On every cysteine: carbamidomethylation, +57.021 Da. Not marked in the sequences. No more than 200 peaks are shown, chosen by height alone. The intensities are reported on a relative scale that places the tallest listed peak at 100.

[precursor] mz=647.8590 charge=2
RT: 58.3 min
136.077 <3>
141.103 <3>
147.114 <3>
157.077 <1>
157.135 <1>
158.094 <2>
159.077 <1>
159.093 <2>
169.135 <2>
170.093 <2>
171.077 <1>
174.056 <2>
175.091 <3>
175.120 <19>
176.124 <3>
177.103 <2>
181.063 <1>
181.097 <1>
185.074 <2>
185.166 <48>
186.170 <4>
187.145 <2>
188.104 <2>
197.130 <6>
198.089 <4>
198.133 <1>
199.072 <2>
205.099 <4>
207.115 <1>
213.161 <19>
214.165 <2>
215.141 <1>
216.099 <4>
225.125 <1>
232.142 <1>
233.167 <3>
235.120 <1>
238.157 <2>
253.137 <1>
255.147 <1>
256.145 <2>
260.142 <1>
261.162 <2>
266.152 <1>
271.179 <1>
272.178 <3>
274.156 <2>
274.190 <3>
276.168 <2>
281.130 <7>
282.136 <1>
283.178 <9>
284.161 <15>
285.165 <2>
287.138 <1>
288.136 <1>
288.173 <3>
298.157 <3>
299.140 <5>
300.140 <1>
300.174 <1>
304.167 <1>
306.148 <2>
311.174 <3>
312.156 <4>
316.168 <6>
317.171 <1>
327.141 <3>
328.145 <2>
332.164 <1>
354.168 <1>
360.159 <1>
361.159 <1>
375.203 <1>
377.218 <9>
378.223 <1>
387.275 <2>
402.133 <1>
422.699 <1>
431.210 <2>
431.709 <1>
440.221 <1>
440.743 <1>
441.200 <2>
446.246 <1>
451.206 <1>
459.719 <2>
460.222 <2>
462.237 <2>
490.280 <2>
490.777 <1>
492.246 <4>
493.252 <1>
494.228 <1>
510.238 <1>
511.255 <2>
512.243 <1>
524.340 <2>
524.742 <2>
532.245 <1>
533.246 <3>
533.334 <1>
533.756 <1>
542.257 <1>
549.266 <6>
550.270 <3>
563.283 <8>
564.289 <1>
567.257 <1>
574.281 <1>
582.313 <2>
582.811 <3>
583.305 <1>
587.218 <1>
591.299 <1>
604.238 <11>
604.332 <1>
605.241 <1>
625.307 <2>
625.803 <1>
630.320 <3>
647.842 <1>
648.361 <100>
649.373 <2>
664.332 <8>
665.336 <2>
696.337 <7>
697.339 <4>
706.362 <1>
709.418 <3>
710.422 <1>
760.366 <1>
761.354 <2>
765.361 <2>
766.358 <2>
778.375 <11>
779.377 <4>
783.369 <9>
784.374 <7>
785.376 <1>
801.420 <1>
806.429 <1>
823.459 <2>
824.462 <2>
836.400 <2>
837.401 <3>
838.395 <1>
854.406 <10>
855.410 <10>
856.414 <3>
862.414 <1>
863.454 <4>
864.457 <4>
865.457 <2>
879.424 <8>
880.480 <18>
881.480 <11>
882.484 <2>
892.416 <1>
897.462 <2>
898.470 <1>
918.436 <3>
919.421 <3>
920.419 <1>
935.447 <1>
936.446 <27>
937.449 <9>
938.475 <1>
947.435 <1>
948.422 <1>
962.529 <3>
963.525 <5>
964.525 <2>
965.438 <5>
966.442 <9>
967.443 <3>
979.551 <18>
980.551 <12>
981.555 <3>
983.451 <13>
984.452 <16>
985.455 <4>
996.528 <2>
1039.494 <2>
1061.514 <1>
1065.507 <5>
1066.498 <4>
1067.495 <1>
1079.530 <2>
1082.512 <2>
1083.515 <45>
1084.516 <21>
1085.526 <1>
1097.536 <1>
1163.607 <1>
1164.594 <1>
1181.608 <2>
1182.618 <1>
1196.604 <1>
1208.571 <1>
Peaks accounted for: 175.12: y1+ +R; 274.19: y2+ +V; 387.28: y3+ +I; 524.34: y4+ +H; 709.42: y6+ +GQ; 823.46: y7+ +N; 880.48: y8+ +G; 440.74: y8++; 979.55: y9+ +V; 490.28: y9++; 316.17: b2+ +LW[Oxidation]; 158.09: y1-NH3+; 806.43: y7-NH3+; 863.45: y8-NH3+; 962.53: y9-NH3+; 1164.59: y10-NH3+; 582.81: y10-NH3++; 298.16: b2-H2O+; 625.31: b6-H2O+; 288.17: a2+; 159.09: imm. W; 176.12: y1+ iso1; 317.17: b2+ iso1; 490.78: y9++ iso1; 710.42: y6+ iso1; 824.46: y7+ iso1; 881.48: y8+ iso1; 882.48: y8+ iso2; 980.55: y9+ iso1; 981.56: y9+ iso2
ID: LW[Oxidation]VGNGQHIVR
Conf.: 75%
Could also be: -

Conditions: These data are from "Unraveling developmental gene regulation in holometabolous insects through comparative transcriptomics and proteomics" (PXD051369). Taxonomy: Bombyx mori. Conditions of this sample: material: whole animal; time: egg, freshly laid (white); stage: egg. Digestion was done with trypsin. MS/MS on Orbitrap Exploris 480, fragmentation by HCD.